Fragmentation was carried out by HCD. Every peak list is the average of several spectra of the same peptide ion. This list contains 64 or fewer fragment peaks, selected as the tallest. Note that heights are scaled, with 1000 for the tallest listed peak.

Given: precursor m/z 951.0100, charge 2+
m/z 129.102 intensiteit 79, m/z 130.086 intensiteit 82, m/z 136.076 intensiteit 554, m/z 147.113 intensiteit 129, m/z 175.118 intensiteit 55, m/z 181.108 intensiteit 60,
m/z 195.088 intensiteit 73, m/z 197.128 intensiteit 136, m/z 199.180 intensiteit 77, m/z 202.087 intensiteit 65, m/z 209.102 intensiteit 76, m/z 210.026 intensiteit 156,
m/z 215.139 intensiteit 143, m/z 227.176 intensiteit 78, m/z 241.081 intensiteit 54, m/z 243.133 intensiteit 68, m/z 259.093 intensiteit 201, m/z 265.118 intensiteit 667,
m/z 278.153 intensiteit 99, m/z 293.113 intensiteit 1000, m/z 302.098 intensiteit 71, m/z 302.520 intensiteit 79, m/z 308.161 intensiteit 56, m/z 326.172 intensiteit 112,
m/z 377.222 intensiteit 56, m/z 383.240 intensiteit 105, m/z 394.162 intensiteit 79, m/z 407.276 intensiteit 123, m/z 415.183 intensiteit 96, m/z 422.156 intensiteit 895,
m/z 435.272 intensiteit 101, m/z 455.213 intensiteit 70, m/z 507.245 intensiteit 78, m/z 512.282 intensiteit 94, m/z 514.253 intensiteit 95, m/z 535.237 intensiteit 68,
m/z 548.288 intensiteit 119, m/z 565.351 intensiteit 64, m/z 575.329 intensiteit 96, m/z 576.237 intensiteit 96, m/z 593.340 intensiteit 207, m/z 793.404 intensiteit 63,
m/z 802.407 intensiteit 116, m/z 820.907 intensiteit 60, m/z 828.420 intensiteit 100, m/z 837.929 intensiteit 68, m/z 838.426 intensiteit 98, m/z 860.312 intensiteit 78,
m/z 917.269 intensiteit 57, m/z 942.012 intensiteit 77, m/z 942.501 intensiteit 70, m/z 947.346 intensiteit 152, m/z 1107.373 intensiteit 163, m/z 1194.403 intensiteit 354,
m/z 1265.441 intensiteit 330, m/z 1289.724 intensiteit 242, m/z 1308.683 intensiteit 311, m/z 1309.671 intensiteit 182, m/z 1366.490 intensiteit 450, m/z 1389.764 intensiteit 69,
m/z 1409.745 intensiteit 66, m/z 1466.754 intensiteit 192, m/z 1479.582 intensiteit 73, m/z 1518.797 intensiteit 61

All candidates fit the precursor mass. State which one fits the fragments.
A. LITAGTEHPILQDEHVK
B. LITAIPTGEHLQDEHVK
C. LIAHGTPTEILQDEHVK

C, namely LIAHGTPTEILQDEHVK.

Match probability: 0.99
Labelled peaks: 147.113 y1 | 383.240 y3 | 512.282 y4 | 1308.683 y11 | 1409.745 y12 | 1466.754 y13 | 802.407 y14^2 | 837.929 y15^2 | 227.176 b2 | 435.272 b4 | 593.340 b6 | 1518.797 b14 | 828.420 b15^2 | 129.102 y1-18 | 130.086 y1-17 | 793.404 y14-18^2 | 575.329 b6-18 | 199.180 a2 | 407.276 a4 | 565.351 a6 | 942.012 precursor-18^2 | 942.501 precursor-17^2 | 838.426 y15^2 M+1 | 1309.671 y11 M+1